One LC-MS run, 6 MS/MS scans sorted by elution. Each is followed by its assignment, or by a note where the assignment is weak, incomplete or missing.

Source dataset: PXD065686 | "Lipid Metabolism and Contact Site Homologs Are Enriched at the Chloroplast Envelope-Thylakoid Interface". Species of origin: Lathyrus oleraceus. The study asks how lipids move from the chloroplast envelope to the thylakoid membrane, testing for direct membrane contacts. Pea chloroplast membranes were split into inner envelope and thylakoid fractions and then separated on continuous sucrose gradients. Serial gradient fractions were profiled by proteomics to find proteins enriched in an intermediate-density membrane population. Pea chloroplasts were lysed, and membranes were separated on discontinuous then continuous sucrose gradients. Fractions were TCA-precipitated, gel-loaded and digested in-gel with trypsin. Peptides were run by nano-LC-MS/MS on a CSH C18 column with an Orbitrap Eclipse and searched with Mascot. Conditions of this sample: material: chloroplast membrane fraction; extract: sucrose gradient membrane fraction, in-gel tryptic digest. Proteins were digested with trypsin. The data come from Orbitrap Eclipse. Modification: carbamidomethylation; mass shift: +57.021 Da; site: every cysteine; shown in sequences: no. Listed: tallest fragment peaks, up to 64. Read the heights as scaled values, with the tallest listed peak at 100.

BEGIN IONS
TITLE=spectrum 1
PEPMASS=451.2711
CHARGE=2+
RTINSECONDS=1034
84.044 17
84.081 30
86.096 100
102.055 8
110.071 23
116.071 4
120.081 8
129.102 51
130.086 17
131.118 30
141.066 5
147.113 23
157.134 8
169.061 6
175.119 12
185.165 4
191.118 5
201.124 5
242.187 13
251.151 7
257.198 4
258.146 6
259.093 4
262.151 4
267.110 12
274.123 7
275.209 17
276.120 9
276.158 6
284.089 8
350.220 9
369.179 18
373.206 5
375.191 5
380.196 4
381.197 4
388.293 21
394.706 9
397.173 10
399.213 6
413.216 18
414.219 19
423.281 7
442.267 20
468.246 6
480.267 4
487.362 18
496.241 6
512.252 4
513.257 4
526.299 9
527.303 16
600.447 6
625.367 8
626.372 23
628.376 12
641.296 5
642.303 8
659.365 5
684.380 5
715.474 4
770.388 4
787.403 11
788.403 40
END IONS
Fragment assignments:
y(1) +K: 147.113
y(2) +K: 275.209
y(3) +L: 388.293
y(4) +V: 487.362
y(5) +L: 600.447
y(6) +D: 715.474
y(1)-H2O: 129.102
y(1)-NH3: 130.086
y(2)-H2O: 257.198
b(2)-H2O: 169.061
b(3)-H2O: 284.089
b(4)-H2O: 397.173
b(5)-H2O: 496.241
a(1): 102.055
p-H2O 2+: 442.267
immonium E-H2O: 84.044
immonium K-NH3: 84.081
immonium L/I: 86.096
Peptide call: EGDLVLKK (98%)
Modifications: none; Calculated monoisotopic mass: 900.5280 Da; Intensity explained: 45%

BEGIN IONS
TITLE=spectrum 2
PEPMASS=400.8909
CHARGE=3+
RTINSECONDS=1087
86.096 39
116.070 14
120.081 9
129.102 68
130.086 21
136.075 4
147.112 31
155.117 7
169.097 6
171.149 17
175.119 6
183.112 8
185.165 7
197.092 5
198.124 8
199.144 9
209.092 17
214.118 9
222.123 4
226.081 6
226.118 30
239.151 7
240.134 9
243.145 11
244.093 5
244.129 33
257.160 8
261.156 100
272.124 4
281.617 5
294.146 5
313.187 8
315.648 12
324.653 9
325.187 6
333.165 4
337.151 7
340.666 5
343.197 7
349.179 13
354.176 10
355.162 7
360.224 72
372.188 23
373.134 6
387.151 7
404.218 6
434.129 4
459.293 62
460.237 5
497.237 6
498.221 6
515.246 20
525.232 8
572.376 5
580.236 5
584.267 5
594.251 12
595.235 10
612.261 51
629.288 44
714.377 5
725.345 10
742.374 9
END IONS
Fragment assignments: no assignments
Peptide call: no reliable match

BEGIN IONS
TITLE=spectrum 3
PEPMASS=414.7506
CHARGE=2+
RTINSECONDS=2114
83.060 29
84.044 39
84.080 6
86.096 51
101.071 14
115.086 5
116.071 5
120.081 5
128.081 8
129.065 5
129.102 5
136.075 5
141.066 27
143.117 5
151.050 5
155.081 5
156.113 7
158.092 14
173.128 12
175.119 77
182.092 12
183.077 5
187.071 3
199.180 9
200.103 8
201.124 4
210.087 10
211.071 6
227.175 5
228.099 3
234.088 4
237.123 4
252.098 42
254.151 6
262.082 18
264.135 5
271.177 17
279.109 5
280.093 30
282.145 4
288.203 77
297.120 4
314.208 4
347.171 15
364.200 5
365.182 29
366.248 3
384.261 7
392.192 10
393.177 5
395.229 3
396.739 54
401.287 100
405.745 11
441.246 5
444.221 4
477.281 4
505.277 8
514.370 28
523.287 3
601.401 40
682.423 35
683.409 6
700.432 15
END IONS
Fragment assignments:
y(1) +R: 175.119
y(2) +L: 288.203
y(3) +L: 401.287
y(6) +AVE: 700.432
b(2) +QA: 200.103
y(1)-NH3: 158.092
y(3)-NH3: 384.261
y(6)-H2O: 682.423
y(6)-NH3: 683.409
b(2)-H2O: 182.092
b(2)-NH3: 183.077
b(3)-NH3: 282.145
b(5)-H2O: 523.287
a(1): 101.071
a(3): 271.177
p-H2O 2+: 405.745
internal-LL-CO: 199.180
internal-LL: 227.175
immonium E-H2O: 84.044
immonium L/I: 86.096
Peptide call: QAVELLR (40%) or QAVEILR (40%)
Mass alone cannot separate the I and L versions.

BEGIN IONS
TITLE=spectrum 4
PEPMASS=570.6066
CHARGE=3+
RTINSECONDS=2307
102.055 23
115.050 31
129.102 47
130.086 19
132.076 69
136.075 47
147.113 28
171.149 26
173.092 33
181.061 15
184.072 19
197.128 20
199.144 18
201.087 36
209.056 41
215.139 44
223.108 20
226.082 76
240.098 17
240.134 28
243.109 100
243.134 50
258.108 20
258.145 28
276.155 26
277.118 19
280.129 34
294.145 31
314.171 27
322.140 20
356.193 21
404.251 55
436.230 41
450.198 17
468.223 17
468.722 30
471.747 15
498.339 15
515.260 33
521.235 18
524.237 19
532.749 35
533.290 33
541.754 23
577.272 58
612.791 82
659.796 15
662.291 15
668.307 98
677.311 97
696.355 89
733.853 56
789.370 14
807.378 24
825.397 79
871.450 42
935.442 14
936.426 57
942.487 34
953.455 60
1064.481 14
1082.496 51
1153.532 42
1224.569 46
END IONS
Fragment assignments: no assignments
Peptide call: unknown
A peptide near this m/z would explain some peaks: NQIEAAEQEYEKEK (3+, m/z 570.27): y(1) 147.113, b(2) 243.109, y(2) 276.155, b(3) 356.193, y(3) 404.251, y(4) 533.290, y(5) 696.355, y(6) 825.397, y(7) 953.455, y(8) 1082.496, y(9) 1153.532, y(10) 1224.569

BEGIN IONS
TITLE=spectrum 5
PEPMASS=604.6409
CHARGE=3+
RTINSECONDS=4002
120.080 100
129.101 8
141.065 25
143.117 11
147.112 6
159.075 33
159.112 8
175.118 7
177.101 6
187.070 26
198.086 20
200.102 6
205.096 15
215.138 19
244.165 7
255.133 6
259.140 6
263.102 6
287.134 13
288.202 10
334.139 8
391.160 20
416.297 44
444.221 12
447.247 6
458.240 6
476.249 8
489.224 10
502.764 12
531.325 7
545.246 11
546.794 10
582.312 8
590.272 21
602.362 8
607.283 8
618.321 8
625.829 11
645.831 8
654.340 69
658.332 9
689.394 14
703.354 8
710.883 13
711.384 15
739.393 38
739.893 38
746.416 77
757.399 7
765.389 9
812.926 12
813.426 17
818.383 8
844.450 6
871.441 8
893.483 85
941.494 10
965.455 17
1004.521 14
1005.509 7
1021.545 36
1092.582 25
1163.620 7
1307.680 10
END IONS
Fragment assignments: no assignments
Peptide call: unknown
A peptide near this m/z would explain some peaks: GEFGIGSAAQFGSADLRK (3+, m/z 604.31): y(1) 147.112, b(2) 187.070, b(3) 334.139, b(4) 391.160, y(3) 416.297, y(4) 531.325, y(5) 602.362, y(6) 689.394, y(7) 746.416, y(8) 893.483, y(9) 1021.545, y(10) 1092.582, y(11) 1163.620

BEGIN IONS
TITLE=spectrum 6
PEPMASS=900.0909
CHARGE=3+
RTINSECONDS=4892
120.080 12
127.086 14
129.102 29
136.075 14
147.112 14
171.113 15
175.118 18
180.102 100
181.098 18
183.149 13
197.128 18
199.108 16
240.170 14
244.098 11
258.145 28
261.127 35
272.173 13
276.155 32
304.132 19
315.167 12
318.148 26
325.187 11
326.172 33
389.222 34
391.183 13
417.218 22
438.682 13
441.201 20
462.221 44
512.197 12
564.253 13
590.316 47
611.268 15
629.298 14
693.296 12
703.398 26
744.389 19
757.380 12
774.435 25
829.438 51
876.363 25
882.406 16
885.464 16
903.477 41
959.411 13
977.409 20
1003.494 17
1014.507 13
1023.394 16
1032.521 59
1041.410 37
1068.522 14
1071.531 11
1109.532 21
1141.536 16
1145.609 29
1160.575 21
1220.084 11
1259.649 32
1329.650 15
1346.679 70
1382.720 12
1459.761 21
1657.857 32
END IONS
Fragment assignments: no assignments
Peptide call: not identified